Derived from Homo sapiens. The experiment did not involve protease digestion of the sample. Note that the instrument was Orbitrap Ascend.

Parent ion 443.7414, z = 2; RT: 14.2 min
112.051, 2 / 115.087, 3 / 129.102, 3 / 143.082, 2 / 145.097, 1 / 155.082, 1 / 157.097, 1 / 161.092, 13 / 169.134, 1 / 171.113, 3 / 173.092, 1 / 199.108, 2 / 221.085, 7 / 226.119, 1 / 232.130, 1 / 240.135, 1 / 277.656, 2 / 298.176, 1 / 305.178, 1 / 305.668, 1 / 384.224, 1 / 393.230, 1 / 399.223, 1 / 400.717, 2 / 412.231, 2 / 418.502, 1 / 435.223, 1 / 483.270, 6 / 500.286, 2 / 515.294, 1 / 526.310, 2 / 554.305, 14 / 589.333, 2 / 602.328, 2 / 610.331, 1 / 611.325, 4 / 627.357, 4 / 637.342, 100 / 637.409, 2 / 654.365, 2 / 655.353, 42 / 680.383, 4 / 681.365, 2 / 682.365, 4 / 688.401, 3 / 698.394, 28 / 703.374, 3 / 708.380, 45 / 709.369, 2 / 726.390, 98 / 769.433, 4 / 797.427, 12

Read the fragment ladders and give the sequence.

Since the precursor at m/z 443.7414 has charge 2+, its neutral mass is 885.468 Da.

The b ions, taken from the N-terminus, build up from a proton (1.007):
b 412.231: +411.224 = a gap, not read here
b 483.270: +71.039 = A
b 554.305: +71.035 = A
b 655.353: +101.048 = T
b 726.390: +71.037 = A
b 797.427: +71.037 = A
Spacing between the final b ion and MH+ minus water: 71.04 = A

The steps fix <411.224>AATAAA, where a mass stands for residues that they leave open.

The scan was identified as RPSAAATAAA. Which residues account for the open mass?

RPSA weighs 411.223, for the gap of 411.224.
The whole peptide comes to 885.467 Da, against 885.468 measured.

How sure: 99%
Fragment assignments:
y2-H2O 143.082
internal AT-CO 145.097
internal AT-H2O 155.082
y2 161.092
internal AT 173.092
y3 232.130
b6^2+ 277.656
b4 412.231
precursor-NH3^2+ 435.223
b5 483.270
a6 526.310
b6 554.305
a7 627.357
b7-H2O 637.342
b7 655.353
a8 698.394
b8-H2O 708.380
b8-NH3 709.369
b8 726.390
a9 769.433
b9 797.427